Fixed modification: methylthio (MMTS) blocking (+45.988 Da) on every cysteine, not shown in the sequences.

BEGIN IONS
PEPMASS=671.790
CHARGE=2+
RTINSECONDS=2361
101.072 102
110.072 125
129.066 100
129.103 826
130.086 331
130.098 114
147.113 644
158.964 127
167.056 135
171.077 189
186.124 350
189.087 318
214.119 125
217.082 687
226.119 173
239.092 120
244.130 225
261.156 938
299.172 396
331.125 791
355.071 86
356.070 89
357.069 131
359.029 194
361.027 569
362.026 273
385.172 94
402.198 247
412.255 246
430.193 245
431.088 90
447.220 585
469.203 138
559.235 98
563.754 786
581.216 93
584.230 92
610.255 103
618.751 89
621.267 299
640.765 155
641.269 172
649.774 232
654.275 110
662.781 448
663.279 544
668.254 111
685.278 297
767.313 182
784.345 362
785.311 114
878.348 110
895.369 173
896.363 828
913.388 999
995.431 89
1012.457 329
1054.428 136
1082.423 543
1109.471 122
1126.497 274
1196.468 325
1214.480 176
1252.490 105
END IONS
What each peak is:
147.113	y(1) +K
261.156	y(2) +N
447.220	y(4) +GE
584.230	y(5) +D(na)
685.278	y(6) +T
784.345	y(7) +V
913.388	y(8) +E
1012.457	y(9) +V
1126.497	y(10) +N
563.754	y(10)++
621.267	y(11)++ +D
217.082	b(2) +TD
331.125	b(3) +N
430.193	b(4) +V
559.235	b(5) +E
896.363	b(8) +VTD(na)
1082.423	b(10) +GE
1196.468	b(11) +N
129.103	y(1)-H2O
130.086	y(1)-NH3
244.130	y(2)-NH3
668.254	y(6)-NH3
767.313	y(7)-NH3
995.431	y(9)-NH3
1109.471	y(10)-NH3
878.348	b(8)-H2O
189.087	a(2)
402.198	a(4)
1054.428	a(10)
662.781	prec-H2O++
663.279	prec-NH3++
186.124	int(NV-CO)
214.119	int(NV)
Best hit: TDNVEVTDGENK + a sodium ion in place of a proton (+21.982 Da) (site open), very likely
Protein match: PHD finger protein 3 (PHF3, Q92576); Location: 1510-1521; Precursor neutral mass: 1341.565 Da

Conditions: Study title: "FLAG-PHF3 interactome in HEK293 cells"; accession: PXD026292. Source organism: Homo sapiens. The study identifies PHF3 as a reader of the phosphorylated RNA polymerase II C-terminal domain and a regulator of transcription and mRNA stability. This dataset maps the PHF3 interactome: FLAG-tagged PHF3 was transiently expressed in HEK293T cells and immunoprecipitated with anti-FLAG beads, with empty-vector immunoprecipitations as controls, across several independent experiments. The sample: strain: HEK293T; material: cells (anti-FLAG immunoprecipitate); time: 48 h after transfection. The digestion used trypsin. The peptide ions were fragmented by HCD; the mass spectrometer was Q Exactive.